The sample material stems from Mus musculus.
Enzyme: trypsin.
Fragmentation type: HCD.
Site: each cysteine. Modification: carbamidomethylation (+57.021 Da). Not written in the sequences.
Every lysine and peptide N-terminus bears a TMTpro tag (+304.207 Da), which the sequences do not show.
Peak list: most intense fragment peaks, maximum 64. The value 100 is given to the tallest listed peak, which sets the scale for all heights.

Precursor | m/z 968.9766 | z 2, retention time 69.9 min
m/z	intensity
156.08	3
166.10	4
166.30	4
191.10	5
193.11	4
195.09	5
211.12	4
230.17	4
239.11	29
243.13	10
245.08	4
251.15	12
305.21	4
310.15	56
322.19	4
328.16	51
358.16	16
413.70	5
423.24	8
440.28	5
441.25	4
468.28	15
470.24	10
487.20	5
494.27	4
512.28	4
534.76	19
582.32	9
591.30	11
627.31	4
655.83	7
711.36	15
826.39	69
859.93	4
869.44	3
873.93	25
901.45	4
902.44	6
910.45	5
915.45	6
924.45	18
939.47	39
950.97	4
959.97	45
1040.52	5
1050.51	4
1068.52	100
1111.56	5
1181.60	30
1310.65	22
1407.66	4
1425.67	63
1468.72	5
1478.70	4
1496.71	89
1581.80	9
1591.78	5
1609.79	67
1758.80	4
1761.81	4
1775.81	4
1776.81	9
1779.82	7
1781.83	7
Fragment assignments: 1068.52 b6, 1496.71 b10, 826.39 b4, 1609.79 b11, 1425.67 b9, 310.15 y3-H2O, 328.16 y3, 959.97 precursor-H2O++, 939.47 b5, 1181.60 b7, 239.11 int(HT), 873.93 b12++, 1310.65 b8, 924.45 b13++, 358.16 int(EDL), 468.28 b1, 711.36 b3, 251.15 int(IH), 243.13 int(LE), 1581.80 a11, 582.32 b2, 423.24 y4-H2O, 915.45 b13-H2O++, 1040.52 a6, 1591.78 b11-H2O, 191.10 y2, 1111.56 y10, 1468.72 a10, 487.20 int(EDLE), 440.28 a1, 322.19 int(AIH), 494.27 y5-H2O, 245.08 int(ED), 512.28 y5, 1478.70 b10-H2O, 305.21 whole tag, 211.12 int(HT-CO), 441.25 y4, 627.31 y6, 1407.66 b9-H2O, 1050.51 b6-H2O, 869.44 y8
Top hit: YNEDLELEDAIHTA
Probability: 0.99
PTMs: only the fixed ones
Calculated monoisotopic mass: 1935.9386 Da
Error: +0.0 ppm
Intensity explained: 87%
Bonds covered: 13 of 13
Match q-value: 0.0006
From protein: Proteasome subunit alpha type-2 (Psma2, P49722)
Peptide ends: one end was not made by the enzyme
Residues the ladder does not order: none